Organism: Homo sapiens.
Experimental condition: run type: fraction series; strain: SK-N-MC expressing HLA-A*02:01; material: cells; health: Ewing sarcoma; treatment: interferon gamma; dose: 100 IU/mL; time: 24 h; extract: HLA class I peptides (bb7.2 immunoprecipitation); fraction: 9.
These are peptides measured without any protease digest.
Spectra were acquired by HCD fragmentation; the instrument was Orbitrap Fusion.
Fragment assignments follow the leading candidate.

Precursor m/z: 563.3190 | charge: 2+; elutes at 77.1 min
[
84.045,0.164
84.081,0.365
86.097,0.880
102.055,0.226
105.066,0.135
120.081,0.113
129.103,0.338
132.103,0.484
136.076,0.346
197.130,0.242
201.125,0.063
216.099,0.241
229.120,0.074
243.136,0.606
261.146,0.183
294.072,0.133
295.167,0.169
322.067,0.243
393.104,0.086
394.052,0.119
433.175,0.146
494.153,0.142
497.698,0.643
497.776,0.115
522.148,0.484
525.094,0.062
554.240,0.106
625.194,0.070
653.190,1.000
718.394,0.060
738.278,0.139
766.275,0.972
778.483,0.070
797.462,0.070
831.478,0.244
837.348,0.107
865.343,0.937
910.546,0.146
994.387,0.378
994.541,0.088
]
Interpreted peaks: 84.045 is imm Q-17 | 84.081 is imm K-17 | 86.097 is imm L/I | 120.081 is imm F | 132.103 is y1 | 136.076 is imm Y | 216.099 is b2 | 295.167 is y2 | 497.776 is b8^2 | 718.394 is b6 | 797.462 is y6 | 831.478 is b7 | 910.546 is y7 | 994.541 is b8
Proposed sequence: SQINKFLYL
Probability: 99%
Modifications: none
Error: +0.4 ppm
Backbone bonds with an ion: 5 of 8
Protein's organism: Homo sapiens
Stretches of unproven order: S1-Q2, N4-F6